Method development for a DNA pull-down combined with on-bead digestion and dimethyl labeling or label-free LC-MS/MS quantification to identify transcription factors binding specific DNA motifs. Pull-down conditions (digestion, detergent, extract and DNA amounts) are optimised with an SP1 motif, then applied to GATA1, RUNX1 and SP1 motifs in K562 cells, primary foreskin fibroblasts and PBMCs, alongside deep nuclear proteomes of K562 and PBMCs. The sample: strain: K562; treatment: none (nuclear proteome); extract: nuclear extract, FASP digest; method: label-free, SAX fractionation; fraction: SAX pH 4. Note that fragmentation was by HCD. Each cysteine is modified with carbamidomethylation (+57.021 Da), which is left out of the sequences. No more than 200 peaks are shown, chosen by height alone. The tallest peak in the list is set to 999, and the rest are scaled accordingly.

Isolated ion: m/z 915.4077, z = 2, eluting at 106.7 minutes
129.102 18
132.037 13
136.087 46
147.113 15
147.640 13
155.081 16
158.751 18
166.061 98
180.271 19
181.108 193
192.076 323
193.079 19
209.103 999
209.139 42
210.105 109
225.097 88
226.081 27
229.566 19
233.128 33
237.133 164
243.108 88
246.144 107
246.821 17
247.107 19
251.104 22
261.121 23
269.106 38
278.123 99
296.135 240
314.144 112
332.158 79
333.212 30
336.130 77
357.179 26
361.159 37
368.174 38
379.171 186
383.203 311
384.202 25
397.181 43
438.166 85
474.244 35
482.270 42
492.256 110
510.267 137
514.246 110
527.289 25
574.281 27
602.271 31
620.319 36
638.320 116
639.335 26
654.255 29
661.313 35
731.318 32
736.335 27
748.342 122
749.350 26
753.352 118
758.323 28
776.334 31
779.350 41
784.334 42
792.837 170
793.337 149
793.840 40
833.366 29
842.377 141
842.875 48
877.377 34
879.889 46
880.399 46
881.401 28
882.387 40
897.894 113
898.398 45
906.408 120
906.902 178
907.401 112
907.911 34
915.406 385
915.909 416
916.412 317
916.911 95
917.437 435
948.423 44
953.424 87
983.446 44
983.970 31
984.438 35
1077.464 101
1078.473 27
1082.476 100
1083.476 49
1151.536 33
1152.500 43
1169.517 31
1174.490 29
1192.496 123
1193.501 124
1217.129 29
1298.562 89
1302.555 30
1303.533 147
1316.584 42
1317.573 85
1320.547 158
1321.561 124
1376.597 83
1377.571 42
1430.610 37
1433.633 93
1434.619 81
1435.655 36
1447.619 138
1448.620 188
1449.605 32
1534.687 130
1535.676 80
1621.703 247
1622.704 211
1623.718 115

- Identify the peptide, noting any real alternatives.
  AHSTLQDEAESFMHVQ
ID confidence: 99%
Alternatives: n/a

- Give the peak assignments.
  - 246.144: y2
- 383.203: y3
- 514.246: y4
- 661.313: y5
- 748.342: y6
- 877.377: y7
- 948.423: y8
- 1077.464: y9
- 1192.496: y10
- 1320.547: y11
- 1433.633: y12
- 1534.687: y13
- 1621.703: y14
- 879.889: y15 2+
- 209.103: b2
- 296.135: b3
- 397.181: b4
- 510.267: b5
- 638.320: b6
- 753.352: b7
- 882.387: b8
- 953.424: b9
- 1082.476: b10
- 1169.517: b11
- 1316.584: b12
- 1447.619: b13
- 792.837: b14 2+
- 842.377: b15 2+
- 731.318: y6-NH3
- 1174.490: y10-H2O
- 1302.555: y11-H2O
- 1303.533: y11-NH3
- 278.123: b3-H2O
- 379.171: b4-H2O
- 492.256: b5-H2O
- 620.319: b6-H2O
- 736.335: b7-NH3
- 1298.562: b12-H2O
- 1430.610: b13-NH3
- 784.334: b14-NH3 2+
- 833.366: b15-H2O 2+
- 181.108: a2
- 482.270: a5
- 906.408: p-H2O 2+
- 906.902: p-NH3 2+
- 915.406: p 2+
- 209.139: internal HV-CO
- 225.097: internal HS
- 237.133: internal HV
- 269.106: internal MH
- 368.174: internal MHV
- 210.105: b2 iso1
- 384.202: y3 iso1
- 749.350: y6 iso1
- 793.337: b14 2+ iso1
- 793.840: b14 2+ iso2
- 842.875: b15 2+ iso1
- 880.399: y15 2+ iso1
- 907.401: p-NH3 2+ iso1
- 907.911: p-NH3 2+ iso2
- 915.909: p 2+ iso1
- 916.412: p 2+ iso2
- 916.911: p 2+ iso3
- 1078.473: y9 iso1
- 1083.476: b10 iso1
- 1193.501: y10 iso1
- 1321.561: y11 iso1
- 1448.620: b13 iso1
- 1622.704: y14 iso1
- 1623.718: y14 iso2

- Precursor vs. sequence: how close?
  Taking 915.4098 as the calculated m/z, the error equals -2.3 ppm.

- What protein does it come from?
  Procollagen galactosyltransferase 1 (COLGALT1, Q8NBJ5), residues 297 to 312.

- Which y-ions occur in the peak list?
  y2, y3, y4, y5, y6, y7, y8, y9, y10, y11, y12, y13, y14 and y15.

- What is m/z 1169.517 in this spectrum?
  For m/z 1169.517, the assignment is b11: the first 11 residues (AHSTLQDEAES), charge 1+.